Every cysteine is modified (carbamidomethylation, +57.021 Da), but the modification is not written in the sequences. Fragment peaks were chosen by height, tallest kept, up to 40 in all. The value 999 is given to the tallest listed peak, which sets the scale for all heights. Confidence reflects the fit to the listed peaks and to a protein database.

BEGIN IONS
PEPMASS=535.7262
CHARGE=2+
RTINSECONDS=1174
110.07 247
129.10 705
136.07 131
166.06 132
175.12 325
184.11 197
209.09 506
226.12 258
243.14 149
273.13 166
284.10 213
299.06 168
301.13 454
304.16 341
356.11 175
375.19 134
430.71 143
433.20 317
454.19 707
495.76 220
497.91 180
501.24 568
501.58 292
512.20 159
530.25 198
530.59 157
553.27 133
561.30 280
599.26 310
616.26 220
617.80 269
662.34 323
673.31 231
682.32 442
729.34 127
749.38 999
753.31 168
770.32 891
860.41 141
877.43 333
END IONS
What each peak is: 175.12 = y1; 599.26 = y4; 770.32 = y6; 301.13 = b2; 753.31 = y6-NH3; 273.13 = a2; 110.07 = imm(H); 136.07 = imm(Y)
Putative IDs:
1) HYGNYTCR [80%]
2) YHGNYTCR [5%]
These differ by one swap of neighbours.
Observed mass: 1069.438 Da
Probably mixed in: NKEEDLQSTKEER (3+), giving 243.14 = b2; 304.16 = y2; 433.20 = y3; 561.30 = y4; 616.26 = b5; 662.34 = y5; 729.34 = b6; 749.38 = y6; 877.43 = y7

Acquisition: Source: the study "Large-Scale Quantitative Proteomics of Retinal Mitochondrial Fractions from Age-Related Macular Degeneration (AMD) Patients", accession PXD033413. The sample derives from Homo sapiens. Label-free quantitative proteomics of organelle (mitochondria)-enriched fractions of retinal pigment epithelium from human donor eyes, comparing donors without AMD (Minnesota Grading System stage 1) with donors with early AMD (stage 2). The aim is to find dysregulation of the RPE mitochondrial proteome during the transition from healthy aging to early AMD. Sample details: material: retinal pigment epithelium, organelle-enriched fraction; clinical group: no AMD (Minnesota Grading System stage 1). The sample was digested using trypsin. The peptides were measured on Orbitrap Fusion Lumos.